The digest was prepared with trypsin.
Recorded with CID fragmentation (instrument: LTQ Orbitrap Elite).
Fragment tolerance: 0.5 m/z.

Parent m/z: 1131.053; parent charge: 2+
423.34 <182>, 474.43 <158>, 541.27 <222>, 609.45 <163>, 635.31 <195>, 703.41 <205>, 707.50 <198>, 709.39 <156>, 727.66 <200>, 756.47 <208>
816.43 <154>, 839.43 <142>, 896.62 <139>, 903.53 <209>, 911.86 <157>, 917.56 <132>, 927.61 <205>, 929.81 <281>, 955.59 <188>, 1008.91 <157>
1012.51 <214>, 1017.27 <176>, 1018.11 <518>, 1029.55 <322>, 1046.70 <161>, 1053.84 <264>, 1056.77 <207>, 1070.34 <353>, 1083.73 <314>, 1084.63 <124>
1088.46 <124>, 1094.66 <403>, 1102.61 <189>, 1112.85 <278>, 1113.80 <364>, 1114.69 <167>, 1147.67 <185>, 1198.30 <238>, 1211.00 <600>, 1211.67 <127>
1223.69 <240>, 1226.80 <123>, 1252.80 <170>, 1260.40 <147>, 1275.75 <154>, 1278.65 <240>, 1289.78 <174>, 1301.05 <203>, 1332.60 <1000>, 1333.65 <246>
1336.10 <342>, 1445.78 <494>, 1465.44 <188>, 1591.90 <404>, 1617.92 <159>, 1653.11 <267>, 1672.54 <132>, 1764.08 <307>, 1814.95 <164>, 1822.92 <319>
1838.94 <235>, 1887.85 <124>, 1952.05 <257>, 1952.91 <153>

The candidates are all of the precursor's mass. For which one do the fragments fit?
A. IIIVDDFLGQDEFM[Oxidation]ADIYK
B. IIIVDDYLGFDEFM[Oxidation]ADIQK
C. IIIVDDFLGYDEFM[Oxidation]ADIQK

IIIVDDFLGQDEFM[Oxidation]ADIYK, option A.

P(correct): 99%
Matched peaks:
1332.60,y11
1018.11,y17^2
1445.78,y12
1822.92,y15
1952.05,b17
1333.65,y11 13C
1838.94,b16
903.53,y7
756.47,y6
1147.67,y9
423.34,y3
609.45,y5
1275.75,y10
816.43,b7
1952.91,b17 13C
1211.67,b11-H2O